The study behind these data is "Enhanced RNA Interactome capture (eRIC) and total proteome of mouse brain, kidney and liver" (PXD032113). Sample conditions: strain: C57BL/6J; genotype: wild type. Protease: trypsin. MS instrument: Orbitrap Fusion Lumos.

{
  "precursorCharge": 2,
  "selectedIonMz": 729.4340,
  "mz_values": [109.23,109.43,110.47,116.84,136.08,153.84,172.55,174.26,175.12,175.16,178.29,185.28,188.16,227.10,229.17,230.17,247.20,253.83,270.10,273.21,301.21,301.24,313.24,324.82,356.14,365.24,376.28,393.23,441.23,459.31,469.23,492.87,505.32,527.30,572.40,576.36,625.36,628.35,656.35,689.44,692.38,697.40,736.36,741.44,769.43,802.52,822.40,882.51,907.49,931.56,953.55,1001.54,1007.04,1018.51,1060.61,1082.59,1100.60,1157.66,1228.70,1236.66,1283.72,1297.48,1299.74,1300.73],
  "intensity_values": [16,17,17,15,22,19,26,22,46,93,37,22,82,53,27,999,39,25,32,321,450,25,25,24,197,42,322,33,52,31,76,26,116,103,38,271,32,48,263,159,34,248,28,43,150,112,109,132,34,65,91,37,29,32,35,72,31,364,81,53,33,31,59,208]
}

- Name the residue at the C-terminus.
  Lysine, symbol K.

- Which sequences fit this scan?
  [TMT6plex]-APEEILAEK[TMT6plex]
Probability correct: 99%

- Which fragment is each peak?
  230.17 intact tag
301.21 b1
1157.66 y8
376.28 y1
273.21 a1
576.36 y3
656.35 b4
356.14 internal-PEE
689.44 y4
769.43 b5
882.51 b6
505.32 y2
802.52 y5
527.30 b3
953.55 b7
469.23 internal-PEEI
1082.59 b8
931.56 y6
227.10 internal-PE
628.35 a4
741.44 a5
1060.61 y7

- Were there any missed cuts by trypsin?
  There are none.